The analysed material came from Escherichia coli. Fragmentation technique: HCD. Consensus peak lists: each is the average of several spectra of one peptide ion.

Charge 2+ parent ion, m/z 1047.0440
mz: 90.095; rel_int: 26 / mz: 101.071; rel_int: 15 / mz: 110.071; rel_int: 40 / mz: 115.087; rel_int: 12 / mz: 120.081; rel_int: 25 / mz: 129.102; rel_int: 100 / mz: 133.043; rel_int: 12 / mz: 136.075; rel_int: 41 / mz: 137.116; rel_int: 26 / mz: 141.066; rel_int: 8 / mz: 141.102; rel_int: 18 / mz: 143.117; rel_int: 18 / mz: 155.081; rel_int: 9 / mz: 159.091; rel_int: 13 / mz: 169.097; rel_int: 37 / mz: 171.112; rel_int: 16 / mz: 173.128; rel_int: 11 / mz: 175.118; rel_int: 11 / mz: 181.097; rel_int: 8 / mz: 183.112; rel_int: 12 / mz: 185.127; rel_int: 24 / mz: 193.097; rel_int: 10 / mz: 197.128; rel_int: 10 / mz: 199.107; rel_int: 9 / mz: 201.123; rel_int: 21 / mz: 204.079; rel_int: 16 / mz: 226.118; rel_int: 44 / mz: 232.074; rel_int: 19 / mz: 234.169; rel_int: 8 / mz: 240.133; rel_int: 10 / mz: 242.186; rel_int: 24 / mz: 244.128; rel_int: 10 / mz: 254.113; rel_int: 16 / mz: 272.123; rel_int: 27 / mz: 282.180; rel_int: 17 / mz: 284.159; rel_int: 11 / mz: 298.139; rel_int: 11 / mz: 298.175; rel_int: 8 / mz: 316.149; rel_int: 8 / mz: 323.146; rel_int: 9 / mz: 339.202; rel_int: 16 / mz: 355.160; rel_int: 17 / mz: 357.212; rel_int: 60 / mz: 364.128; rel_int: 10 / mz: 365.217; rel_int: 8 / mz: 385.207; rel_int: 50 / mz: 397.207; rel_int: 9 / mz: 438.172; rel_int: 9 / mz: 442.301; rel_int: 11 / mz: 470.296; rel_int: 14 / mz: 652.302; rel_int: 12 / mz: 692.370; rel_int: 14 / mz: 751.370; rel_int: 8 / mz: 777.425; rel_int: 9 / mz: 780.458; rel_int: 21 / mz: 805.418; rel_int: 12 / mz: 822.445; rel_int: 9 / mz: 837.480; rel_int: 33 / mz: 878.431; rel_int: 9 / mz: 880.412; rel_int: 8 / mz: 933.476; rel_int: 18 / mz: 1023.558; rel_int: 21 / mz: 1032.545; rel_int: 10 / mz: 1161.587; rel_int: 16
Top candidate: PAITLDGHQVEVCANIGTVR
How sure: 90%
Modified residues: none
Elemental formula: C89H149N27O29S
Share of listed intensity explained: 19%
Backbone bonds with an ion: 7 of 19
Source protein: Phosphoenolpyruvate-protein phosphotransferase (ptsI, P08839)
Protein's organism: Escherichia coli
Annotation: [(101.07, "Q immonium"), (110.07, "H immonium"), (141.10, "a2"), (169.10, "b2"), (175.12, "y1"), (282.18, "b3"), (323.15, "int. GHQ"), (365.22, "b4-H2O"), (438.17, "int. DGHQ"), (777.43, "a8"), (805.42, "b8"), (933.48, "b9"), (1032.55, "b10"), (1161.59, "b11")]